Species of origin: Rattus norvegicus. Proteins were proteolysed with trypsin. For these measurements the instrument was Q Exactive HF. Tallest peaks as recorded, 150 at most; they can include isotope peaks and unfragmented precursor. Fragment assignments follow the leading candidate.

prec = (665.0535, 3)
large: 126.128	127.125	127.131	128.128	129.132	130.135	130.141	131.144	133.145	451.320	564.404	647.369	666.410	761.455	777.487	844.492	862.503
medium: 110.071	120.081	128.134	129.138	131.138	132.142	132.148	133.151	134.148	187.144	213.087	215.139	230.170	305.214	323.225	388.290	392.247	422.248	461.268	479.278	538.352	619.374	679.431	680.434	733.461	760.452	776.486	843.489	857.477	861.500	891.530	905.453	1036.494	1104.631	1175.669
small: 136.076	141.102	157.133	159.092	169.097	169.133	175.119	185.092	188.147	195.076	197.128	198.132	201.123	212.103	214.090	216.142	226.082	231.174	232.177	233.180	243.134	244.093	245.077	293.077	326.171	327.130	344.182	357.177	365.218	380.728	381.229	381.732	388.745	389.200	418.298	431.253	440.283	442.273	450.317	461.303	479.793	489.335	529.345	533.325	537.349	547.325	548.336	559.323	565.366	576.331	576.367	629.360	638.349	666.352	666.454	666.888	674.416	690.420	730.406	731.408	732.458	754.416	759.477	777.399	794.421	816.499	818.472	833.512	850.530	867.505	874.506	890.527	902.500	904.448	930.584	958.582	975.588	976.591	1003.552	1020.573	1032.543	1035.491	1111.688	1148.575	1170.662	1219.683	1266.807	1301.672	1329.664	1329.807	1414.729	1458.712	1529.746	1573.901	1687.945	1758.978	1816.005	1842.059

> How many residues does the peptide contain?
Peptide length = 13 residues.

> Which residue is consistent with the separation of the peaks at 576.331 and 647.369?
The two peaks differ by 71.038; this matches alanine (A), residue mass 71.037.

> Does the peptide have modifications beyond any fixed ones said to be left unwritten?
Yes, list a TMTpro tag on the N-terminus and a TMTpro tag on K13.

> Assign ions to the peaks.
b4 = 647.37, y1 = 451.32, y2 = 564.40, reporter ion = 133.15, reporter ion = 127.13, reporter ion = 128.13, reporter ion = 126.13, reporter ion = 130.14, reporter ion = 130.14, reporter ion = 127.13, reporter ion = 129.13, reporter ion = 131.14, reporter ion = 134.15, reporter ion = 128.13, reporter ion = 129.14, reporter ion = 131.14, reporter ion = 132.14, reporter ion = 133.15, reporter ion = 132.15, b2 = 479.28, y4 = 776.49, whole tag = 305.21, b5 = 760.45, a4 = 619.37, y3 = 679.43, b1 = 392.25, b6-H2O = 843.49, b6 = 861.50, b2-H2O = 461.27, b3 = 576.33, a5 = 732.46, a3 = 548.34, y4++ = 388.75, TLE internal = 344.18, PDI internal = 326.17, y5 = 890.53, LEN internal = 357.18, NPD internal = 327.13, b4-H2O = 629.36

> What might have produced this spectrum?
(+304.21)-SSPAITLENPDIK(+304.21)
How sure: 99%

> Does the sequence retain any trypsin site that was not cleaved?
It has none.